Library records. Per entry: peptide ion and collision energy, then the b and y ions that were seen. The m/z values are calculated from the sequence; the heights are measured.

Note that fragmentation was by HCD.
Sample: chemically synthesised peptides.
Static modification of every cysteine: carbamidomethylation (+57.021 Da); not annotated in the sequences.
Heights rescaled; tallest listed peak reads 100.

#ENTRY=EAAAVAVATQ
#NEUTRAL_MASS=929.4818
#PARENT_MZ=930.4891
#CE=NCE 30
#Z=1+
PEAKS
147.076 <18.0> (y_1)
201.087 <6.0> (b_2)
248.124 <17.0> (y_2)
272.124 <20.0> (b_3)
343.161 <38.0> (b_4)
418.230 <6.0> (y_4)
442.230 <48.0> (b_5)
513.267 <100.0> (b_6)
612.335 <25.0> (b_7)
683.372 <8.0> (b_8)
$$$$

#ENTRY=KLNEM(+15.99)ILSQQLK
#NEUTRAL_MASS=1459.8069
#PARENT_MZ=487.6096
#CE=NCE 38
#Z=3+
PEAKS
147.113 <15.0> (y_1)
242.186 <7.0> (b_2)
243.140 <2.0> (b_4 2+)
260.197 <13.0> (y_2)
316.657 <11.0> (b_5 2+)
356.229 <9.0> (b_3)
388.255 <14.0> (y_3)
485.272 <30.0> (b_4)
516.314 <6.0> (y_4)
553.300 <3.0> (y_9 2+)
603.346 <100.0> (y_5)
632.307 <39.0> (b_5)
716.430 <30.0> (y_6)
745.391 <25.0> (b_6)
829.514 <4.0> (y_7)
$$$$

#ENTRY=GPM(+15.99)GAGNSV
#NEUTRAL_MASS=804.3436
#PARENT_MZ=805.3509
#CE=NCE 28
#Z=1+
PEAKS
302.117 <31.4> (b_3)
359.138 <31.4> (b_4)
430.175 <100.0> (b_5)
487.197 <52.3> (b_6)
504.241 <31.4> (y_6)
601.240 <45.3> (b_7)
651.277 <25.6> (y_7)
688.272 <44.2> (b_8)
748.329 <23.3> (y_8)
$$$$

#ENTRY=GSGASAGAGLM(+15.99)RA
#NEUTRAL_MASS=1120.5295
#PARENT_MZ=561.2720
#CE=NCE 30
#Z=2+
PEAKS
145.061 <4.0> (b_2)
202.082 <7.0> (b_3)
246.156 <3.0> (y_2)
273.119 <15.0> (b_4)
346.181 <2.0> (y_7 2+)
360.151 <11.0> (b_5)
381.700 <3.0> (y_8 2+)
393.191 <5.0> (y_3)
425.216 <3.0> (y_9 2+)
431.188 <8.0> (b_6)
460.735 <4.0> (y_10 2+)
489.245 <3.0> (y_11 2+)
506.276 <4.0> (y_4)
559.247 <2.0> (b_8)
563.297 <35.0> (y_5)
634.334 <16.0> (y_6)
691.356 <100.0> (y_7)
762.393 <43.0> (y_8)
849.425 <45.0> (y_9)
920.462 <3.0> (y_10)
977.483 <5.0> (y_11)
$$$$

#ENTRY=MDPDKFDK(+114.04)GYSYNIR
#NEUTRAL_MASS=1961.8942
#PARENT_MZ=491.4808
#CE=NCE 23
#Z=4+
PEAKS
175.119 <2.0> (y_1)
247.075 <25.0> (b_2)
283.158 <2.0> (y_4 2+)
288.203 <3.0> (y_2)
326.674 <2.0> (y_5 2+)
402.246 <14.0> (y_3)
408.206 <1.0> (y_6 2+)
557.786 <3.0> (y_8 2+)
565.309 <11.0> (y_4)
572.950 <100.0> (y_13 3+)
611.292 <26.0> (y_14 3+)
615.299 <1.0> (y_9 2+)
652.341 <12.0> (y_5)
688.833 <2.0> (y_10 2+)
699.803 <2.0> (b_11 2+)
810.394 <3.0> (y_12 2+)
815.405 <2.0> (y_6)
872.426 <3.0> (y_7)
$$$$

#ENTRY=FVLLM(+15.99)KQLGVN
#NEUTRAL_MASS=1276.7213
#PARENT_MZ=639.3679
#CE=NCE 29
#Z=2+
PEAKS
133.061 <74.0> (y_1)
232.129 <17.0> (y_2)
247.144 <100.0> (b_2)
360.228 <46.0> (b_3)
459.758 <11.0> (y_8 2+)
516.299 <18.0> (y_9 2+)
658.388 <37.0> (y_6)
805.424 <37.0> (y_7)
918.508 <28.0> (y_8)
989.585 <16.0> (b_8)
1031.592 <22.0> (y_9)
1046.607 <24.0> (b_9)
$$$$

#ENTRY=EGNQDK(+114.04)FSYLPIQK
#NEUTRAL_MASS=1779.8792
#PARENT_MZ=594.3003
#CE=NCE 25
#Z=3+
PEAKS
147.113 <5.0> (y_1)
187.071 <2.0> (b_2)
243.158 <9.0> (y_4 2+)
275.171 <7.0> (y_2)
299.700 <5.0> (y_5 2+)
301.114 <2.0> (b_3)
381.231 <3.0> (y_6 2+)
388.255 <3.0> (y_3)
393.672 <1.0> (b_6 2+)
424.747 <4.0> (y_7 2+)
429.173 <2.0> (b_4)
467.207 <2.0> (b_7 2+)
485.308 <100.0> (y_4)
498.282 <3.0> (y_8 2+)
510.723 <2.0> (b_8 2+)
544.200 <4.0> (b_5)
592.254 <4.0> (b_9 2+)
598.392 <37.0> (y_5)
619.351 <5.0> (y_9 2+)
648.796 <1.0> (b_10 2+)
676.864 <4.0> (y_10 2+)
740.893 <2.0> (y_11 2+)
761.456 <37.0> (y_6)
786.338 <6.0> (b_6)
797.915 <2.0> (y_12 2+)
826.426 <3.0> (y_13 2+)
848.488 <43.0> (y_7)
933.406 <3.0> (b_7)
995.556 <9.0> (y_8)
1020.438 <2.0> (b_8)
1183.501 <3.0> (b_9)
$$$$

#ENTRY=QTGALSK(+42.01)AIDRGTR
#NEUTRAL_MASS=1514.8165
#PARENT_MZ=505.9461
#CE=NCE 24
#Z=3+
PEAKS
230.114 <5.0> (b_2)
245.148 <3.0> (y_4 2+)
302.662 <1.0> (y_5 2+)
359.204 <2.0> (y_6 2+)
394.722 <6.0> (y_7 2+)
479.775 <15.0> (y_8 2+)
489.289 <2.0> (y_4)
514.275 <2.0> (b_10 2+)
523.291 <100.0> (y_9 2+)
579.833 <63.0> (y_10 2+)
615.352 <7.0> (y_11 2+)
643.862 <54.0> (y_12 2+)
671.360 <23.0> (b_13 2+)
694.386 <13.0> (y_13 2+)
$$$$

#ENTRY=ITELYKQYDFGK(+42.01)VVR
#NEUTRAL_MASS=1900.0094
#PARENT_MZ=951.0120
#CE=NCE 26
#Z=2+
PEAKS
175.119 <14.0> (y_1)
215.139 <9.0> (b_2)
274.187 <6.0> (y_2)
344.182 <39.0> (b_3)
373.256 <9.0> (y_3)
457.266 <28.0> (b_4)
543.361 <2.0> (y_4)
600.383 <12.0> (y_5)
620.329 <15.0> (b_5)
641.351 <31.0> (y_10 2+)
722.883 <24.0> (y_11 2+)
747.451 <58.0> (y_6)
748.424 <11.0> (b_6)
779.425 <27.0> (y_12 2+)
843.946 <26.0> (y_13 2+)
862.478 <29.0> (y_7)
876.483 <29.0> (b_7)
894.470 <27.0> (y_14 2+)
1025.542 <67.0> (y_8)
1039.546 <11.0> (b_8)
1153.600 <100.0> (y_9)
1154.573 <41.0> (b_9)
1281.695 <65.0> (y_10)
1301.641 <2.0> (b_10)
1444.758 <40.0> (y_11)
1528.768 <3.0> (b_12)
1557.842 <5.0> (y_12)
1726.905 <2.0> (b_14)
$$$$

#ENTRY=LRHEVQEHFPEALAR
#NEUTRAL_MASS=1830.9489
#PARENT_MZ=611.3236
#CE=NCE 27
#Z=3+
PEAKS
175.119 <4.0> (y_1)
328.690 <8.0> (y_6 2+)
382.214 <5.0> (b_6 2+)
402.224 <2.0> (y_7 2+)
430.277 <5.0> (y_4)
446.735 <8.0> (b_7 2+)
470.754 <7.0> (y_8 2+)
515.265 <61.0> (b_8 2+)
536.294 <4.0> (b_4)
559.320 <4.0> (y_5)
588.799 <52.0> (b_9 2+)
599.304 <2.0> (y_10 2+)
635.362 <4.0> (b_5)
648.838 <6.0> (y_11 2+)
656.373 <100.0> (y_6)
737.365 <2.0> (b_12 2+)
763.421 <5.0> (b_6)
781.889 <5.0> (y_13 2+)
793.907 <2.0> (b_13 2+)
803.441 <23.0> (y_7)
829.426 <2.0> (b_14 2+)
892.464 <17.0> (b_7)
940.500 <4.0> (y_8)
1029.522 <6.0> (b_8)
$$$$

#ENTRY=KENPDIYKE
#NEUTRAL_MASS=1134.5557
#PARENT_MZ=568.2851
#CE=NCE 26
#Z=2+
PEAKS
148.060 <12.6> (y_1)
258.145 <7.4> (b_2)
276.155 <33.7> (y_2)
372.188 <15.8> (b_3)
439.219 <11.6> (y_3)
552.303 <14.7> (y_4)
584.267 <24.2> (b_5)
697.352 <30.5> (b_6)
764.383 <26.3> (y_6)
860.415 <100.0> (b_7)
878.425 <33.7> (y_7)
988.510 <14.7> (b_8)
1007.468 <32.6> (y_8)
$$$$

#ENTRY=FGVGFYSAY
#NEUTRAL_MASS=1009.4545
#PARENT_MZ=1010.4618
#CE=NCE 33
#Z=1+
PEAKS
182.081 <49.0> (y_1)
205.097 <100.0> (b_2)
253.118 <51.0> (y_2)
304.166 <71.0> (b_3)
340.150 <33.0> (y_3)
361.187 <94.0> (b_4)
503.214 <21.0> (y_4)
508.255 <57.0> (b_5)
671.319 <40.0> (b_6)
829.388 <21.0> (b_8)
$$$$

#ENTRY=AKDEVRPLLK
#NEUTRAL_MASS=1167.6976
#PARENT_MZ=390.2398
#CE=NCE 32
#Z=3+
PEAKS
147.113 <100.0> (y_1)
200.139 <18.0> (b_2)
235.670 <2.0> (y_4 2+)
260.197 <26.0> (y_2)
315.166 <9.0> (b_3)
350.193 <11.0> (b_6 2+)
363.255 <29.0> (y_6 2+)
373.281 <4.0> (y_3)
398.719 <10.0> (b_7 2+)
427.777 <16.0> (y_7 2+)
444.209 <3.0> (b_4)
455.261 <17.0> (b_8 2+)
470.334 <17.0> (y_4)
485.290 <93.0> (y_8 2+)
511.803 <2.0> (b_9 2+)
549.338 <23.0> (y_9 2+)
626.435 <14.0> (y_5)
699.378 <6.0> (b_6)
725.503 <25.0> (y_6)
854.546 <12.0> (y_7)
909.515 <9.0> (b_8)
969.573 <22.0> (y_8)
$$$$

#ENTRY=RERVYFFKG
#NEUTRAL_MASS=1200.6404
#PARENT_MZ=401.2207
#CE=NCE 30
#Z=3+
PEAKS
204.134 <11.0> (y_2)
221.630 <11.0> (b_3 2+)
271.164 <4.0> (b_4 2+)
286.151 <3.0> (b_2)
351.203 <4.0> (y_3)
352.696 <38.0> (b_5 2+)
426.230 <100.0> (b_6 2+)
498.271 <3.0> (y_4)
499.764 <91.0> (b_7 2+)
563.811 <6.0> (b_8 2+)
704.384 <18.0> (b_5)
851.452 <10.0> (b_6)
$$$$